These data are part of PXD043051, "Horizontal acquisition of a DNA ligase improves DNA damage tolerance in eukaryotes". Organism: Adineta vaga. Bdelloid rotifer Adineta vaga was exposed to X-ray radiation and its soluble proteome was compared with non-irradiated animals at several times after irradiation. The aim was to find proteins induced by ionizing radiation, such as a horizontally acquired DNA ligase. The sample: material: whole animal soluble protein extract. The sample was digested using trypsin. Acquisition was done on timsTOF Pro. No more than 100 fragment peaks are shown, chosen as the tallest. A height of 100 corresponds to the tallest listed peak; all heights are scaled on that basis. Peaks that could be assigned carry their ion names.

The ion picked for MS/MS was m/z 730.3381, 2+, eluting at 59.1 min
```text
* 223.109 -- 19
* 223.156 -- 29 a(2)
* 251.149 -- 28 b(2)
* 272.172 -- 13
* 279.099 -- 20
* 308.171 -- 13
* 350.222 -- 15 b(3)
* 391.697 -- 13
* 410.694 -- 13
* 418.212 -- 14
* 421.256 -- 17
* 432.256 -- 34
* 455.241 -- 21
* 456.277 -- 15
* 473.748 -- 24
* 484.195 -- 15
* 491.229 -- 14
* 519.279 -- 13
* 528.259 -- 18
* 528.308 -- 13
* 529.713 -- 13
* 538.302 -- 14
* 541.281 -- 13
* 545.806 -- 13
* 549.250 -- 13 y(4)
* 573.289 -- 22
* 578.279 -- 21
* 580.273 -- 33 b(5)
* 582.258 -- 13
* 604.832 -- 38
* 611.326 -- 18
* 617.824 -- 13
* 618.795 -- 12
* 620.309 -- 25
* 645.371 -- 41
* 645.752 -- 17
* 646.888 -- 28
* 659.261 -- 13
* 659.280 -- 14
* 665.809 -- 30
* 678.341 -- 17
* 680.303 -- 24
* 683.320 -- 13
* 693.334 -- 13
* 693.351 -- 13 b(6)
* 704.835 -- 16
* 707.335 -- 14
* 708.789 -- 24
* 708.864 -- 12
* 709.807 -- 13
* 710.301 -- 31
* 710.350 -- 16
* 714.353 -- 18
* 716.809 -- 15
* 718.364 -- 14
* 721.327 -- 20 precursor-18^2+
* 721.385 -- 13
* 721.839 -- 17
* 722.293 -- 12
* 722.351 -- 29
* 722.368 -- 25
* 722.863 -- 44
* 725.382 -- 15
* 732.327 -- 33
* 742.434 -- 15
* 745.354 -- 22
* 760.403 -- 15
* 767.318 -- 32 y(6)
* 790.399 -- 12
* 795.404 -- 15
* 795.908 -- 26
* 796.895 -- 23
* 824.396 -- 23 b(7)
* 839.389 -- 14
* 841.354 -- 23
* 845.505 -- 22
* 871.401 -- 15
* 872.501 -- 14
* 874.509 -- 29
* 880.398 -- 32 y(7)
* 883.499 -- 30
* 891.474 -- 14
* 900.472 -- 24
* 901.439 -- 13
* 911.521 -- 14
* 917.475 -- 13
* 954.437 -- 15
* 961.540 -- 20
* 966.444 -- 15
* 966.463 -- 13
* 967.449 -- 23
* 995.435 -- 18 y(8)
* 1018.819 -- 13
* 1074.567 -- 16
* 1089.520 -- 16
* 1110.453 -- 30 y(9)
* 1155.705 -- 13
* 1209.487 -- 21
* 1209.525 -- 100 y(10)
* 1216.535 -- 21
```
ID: HIVDDIMSQMDR [very strong]
Calculated mass: 1458.6595 Da
Precursor error: +1.4 ppm
Explained intensity: 19%
Bond coverage: 7 of 11
Precursor neutral mass: 1458.662 Da